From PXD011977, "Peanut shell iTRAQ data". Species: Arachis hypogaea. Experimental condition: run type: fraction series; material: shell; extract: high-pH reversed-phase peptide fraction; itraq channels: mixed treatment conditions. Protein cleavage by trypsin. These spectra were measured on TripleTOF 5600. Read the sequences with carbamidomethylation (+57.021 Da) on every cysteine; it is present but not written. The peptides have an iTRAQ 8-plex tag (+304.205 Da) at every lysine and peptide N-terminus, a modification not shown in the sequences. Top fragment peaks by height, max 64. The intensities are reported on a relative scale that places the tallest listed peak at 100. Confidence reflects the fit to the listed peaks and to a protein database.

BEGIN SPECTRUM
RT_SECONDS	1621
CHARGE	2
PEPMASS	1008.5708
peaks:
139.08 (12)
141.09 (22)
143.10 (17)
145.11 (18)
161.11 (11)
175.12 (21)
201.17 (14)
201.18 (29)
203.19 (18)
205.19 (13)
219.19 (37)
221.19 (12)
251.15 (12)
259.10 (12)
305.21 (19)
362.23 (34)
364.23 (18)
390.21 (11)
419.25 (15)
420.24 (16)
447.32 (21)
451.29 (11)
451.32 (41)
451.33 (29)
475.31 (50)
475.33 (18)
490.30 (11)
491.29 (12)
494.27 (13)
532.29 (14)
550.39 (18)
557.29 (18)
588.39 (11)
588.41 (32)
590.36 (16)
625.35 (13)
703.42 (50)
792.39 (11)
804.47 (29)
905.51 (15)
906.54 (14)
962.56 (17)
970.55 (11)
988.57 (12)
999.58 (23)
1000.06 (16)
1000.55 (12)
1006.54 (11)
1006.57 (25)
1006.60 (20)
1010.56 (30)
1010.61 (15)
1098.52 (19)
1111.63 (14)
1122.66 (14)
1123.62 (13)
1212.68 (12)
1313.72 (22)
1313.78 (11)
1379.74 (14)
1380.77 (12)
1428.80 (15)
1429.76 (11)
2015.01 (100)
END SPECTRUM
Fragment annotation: 305.21 = intact tag, 362.23 = b1, 447.32 = a2, 451.32 = y1, 475.31 = b2, 550.39 = y2, 588.41 = b3, 703.42 = b4, 804.47 = b5, 905.51 = b6, 988.57 = b7-H2O, 999.58 = parent-H2O++, 1000.06 = parent-NH3++, 1006.57 = b7, 1010.56 = y6, 1111.63 = y7, 1212.68 = y8, 1313.72 = y9, 1379.74 = b10
Putative peptide: GLIDTTTPFESVK, probability 99%
Modifications: only the fixed ones
Chemical formula: C77[13C]14H150N20[15N]2O28
Theoretical neutral mass: 2015.1400 Da
Cleavages seen: 10 of 12
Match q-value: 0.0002
Measured neutral mass: 2015.127 Da
Residues whose order the peaks leave open: P8-E10